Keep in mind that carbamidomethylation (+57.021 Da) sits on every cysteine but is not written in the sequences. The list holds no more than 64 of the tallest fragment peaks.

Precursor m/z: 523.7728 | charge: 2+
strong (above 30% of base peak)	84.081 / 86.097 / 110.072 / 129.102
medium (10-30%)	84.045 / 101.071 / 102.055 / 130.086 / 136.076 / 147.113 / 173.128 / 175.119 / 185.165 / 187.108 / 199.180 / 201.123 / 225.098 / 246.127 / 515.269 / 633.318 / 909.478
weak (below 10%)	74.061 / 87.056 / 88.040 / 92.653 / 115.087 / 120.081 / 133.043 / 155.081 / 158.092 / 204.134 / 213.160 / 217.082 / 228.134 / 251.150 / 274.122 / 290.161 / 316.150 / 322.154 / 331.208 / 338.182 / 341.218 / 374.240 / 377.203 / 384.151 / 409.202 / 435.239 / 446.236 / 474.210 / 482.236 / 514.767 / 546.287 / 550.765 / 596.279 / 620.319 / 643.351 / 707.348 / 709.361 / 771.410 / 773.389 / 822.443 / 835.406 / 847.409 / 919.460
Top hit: HSIINSGYR [99%]
Modifications: none
Share of listed intensity explained: 46%
Bonds covered: 7 of 8
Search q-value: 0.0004
Protein: Sarcosine dehydrogenase, mitochondrial (SARDH, A0A671WXX2)
Protein's organism: Sparus aurata
Order taken from the database: S6-G7
Explained peaks: 86.097 -> imm L/I | 87.056 -> imm N | 110.072 -> imm H | 136.076 -> imm Y | 158.092 -> y1-NH3 | 173.128 -> int. SI-CO | 175.119 -> y1 | 201.123 -> int. SI | 225.098 -> b2 | 228.134 -> int. IN | 338.182 -> b3 | 341.218 -> int. IIN | 446.236 -> y8-H2O^2 | 482.236 -> y4 | 514.767 -> precursor-H2O^2 | 515.269 -> precursor-H2O^2+i | 596.279 -> y5 | 709.361 -> b7 | 822.443 -> y7 | 909.478 -> y8

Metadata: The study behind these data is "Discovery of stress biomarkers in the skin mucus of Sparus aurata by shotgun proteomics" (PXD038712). Material from Sparus aurata was analysed. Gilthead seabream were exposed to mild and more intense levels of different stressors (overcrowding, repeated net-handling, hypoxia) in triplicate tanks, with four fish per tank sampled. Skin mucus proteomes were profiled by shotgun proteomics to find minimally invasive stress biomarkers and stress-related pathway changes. The peptides result from digestion with trypsin. Tandem mass spectra were obtained on Q Exactive.